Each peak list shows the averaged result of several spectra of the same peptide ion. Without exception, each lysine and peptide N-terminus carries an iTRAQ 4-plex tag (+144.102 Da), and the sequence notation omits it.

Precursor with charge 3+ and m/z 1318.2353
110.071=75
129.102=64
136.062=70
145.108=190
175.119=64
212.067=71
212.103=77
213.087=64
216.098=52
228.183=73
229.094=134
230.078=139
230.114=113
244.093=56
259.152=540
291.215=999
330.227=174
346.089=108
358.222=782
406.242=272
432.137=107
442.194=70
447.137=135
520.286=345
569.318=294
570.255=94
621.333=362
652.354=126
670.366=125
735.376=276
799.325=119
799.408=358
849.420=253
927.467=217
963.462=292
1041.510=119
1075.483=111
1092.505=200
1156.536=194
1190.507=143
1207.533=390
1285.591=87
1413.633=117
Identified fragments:
tag ion: 145.108
internal PN: 212.103
internal NT: 216.098
internal NN: 229.094
internal ND: 230.078
internal TQ: 230.114
internal DQ: 244.093
b1: 259.152
y1: 291.215
a2: 330.227
internal DDD: 346.089
b2: 358.222
y2: 406.242
internal NDSD: 432.137
internal PNTE: 442.194
internal TDDD: 447.137
y3: 520.286
b4: 569.318
internal PNTEQ: 570.255
y4: 621.333
b5-H2O: 652.354
b5: 670.366
y5: 735.376
b6: 799.408
y6: 849.420
b7: 927.467
y7: 963.462
b8: 1041.510
y8-NH3: 1075.483
y8: 1092.505
b9: 1156.536
y9-NH3: 1190.507
y9: 1207.533
b11: 1413.633
Leading candidate: NVPNTEQNDQETQTDDDINDSDIDENNNTNDK, probability 0.99
Molecular formula: C149[13C]6H242N46[15N]2O73
Calculated mass: 3951.6842 Da
Matched intensity: 92%
Bonds covered: 18 of 31
Residues the ladder does not order: P3-N4, Q10-E11, T12-I23

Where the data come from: Source organism: Plasmodium falciparum. Fragmentation technique: HCD.